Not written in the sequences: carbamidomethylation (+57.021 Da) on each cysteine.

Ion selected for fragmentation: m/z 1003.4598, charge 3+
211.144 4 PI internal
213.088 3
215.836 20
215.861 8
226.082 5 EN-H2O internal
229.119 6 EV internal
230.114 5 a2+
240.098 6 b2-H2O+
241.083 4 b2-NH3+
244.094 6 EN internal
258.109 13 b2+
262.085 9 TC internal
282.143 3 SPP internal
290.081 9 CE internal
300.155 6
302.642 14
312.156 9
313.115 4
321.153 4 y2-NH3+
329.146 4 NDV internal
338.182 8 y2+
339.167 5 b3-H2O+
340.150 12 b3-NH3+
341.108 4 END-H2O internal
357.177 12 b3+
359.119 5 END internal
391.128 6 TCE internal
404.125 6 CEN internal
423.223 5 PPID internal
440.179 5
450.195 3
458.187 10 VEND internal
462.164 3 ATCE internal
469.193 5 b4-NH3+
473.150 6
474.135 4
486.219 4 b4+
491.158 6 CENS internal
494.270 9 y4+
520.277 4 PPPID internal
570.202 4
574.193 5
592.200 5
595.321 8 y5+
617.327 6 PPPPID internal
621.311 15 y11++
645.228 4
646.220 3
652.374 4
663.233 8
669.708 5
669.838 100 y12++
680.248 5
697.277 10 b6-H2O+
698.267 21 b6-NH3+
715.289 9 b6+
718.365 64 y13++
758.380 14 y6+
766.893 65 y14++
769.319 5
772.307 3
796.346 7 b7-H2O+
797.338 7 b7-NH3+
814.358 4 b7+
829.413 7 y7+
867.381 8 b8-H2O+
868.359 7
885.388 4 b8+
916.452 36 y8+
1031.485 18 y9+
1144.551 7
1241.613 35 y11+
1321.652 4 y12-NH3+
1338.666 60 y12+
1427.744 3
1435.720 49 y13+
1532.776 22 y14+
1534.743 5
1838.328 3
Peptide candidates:
  QEVENDVATCENSPPPPIDSAYTGVYR (99%)
Calculated monoisotopic mass: 3007.3505 Da; Precursor error: +2.3 ppm; Explained intensity: 83%; Bond coverage: 17 of 26; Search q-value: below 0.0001; Neutral mass: 3007.358 Da

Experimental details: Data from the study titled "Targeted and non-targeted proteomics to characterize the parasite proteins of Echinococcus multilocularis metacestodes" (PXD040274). Organism of origin: Echinococcus multilocularis. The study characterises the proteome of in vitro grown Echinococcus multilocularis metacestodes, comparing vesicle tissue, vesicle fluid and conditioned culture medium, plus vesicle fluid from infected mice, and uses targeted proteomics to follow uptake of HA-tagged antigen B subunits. Sample details: material: metacestode vesicle tissue; method: nanoLC C18, Q Exactive, data-dependent label-free. The enzyme used for digestion was trypsin. Fragmented by HCD.